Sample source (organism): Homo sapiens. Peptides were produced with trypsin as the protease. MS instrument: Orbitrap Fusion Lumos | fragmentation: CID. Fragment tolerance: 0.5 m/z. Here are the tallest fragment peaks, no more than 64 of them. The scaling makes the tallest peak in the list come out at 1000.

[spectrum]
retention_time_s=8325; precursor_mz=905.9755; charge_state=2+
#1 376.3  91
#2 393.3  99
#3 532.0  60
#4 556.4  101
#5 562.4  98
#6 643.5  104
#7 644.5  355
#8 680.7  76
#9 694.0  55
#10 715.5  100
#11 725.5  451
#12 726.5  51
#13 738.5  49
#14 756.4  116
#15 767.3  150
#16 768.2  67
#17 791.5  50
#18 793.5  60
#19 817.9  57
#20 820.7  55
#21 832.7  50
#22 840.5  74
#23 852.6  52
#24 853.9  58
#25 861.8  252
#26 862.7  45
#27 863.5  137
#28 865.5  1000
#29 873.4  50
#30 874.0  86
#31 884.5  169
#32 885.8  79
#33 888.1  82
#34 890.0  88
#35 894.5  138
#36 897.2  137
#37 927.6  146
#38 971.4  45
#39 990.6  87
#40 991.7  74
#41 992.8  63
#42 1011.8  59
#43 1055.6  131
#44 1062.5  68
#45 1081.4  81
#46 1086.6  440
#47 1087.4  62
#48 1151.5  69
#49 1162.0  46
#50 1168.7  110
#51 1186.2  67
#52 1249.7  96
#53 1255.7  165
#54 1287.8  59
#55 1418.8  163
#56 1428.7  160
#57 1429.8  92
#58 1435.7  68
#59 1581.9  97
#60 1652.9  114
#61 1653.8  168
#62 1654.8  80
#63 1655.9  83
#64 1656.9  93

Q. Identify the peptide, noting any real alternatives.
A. {"(tmt)-YYSLQSDYWK(tmt)": "almost certain"}

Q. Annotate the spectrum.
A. 376.3 y1, 393.3 b1, 556.4 b2, 562.4 y2, 643.5 b3, 725.5 y3, 726.5 y3 13C, 738.5 b4-H2O, 756.4 b4, 840.5 y4, 884.5 b5, 897.2 precursor-H2O(2+), 927.6 y5, 971.4 b6, 1055.6 y6, 1086.6 b7, 1168.7 y7, 1249.7 b8, 1255.7 y8, 1418.8 y9, 1435.7 b9

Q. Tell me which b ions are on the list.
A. b1, b2, b3, b4, b5, b6, b7, b8 and b9.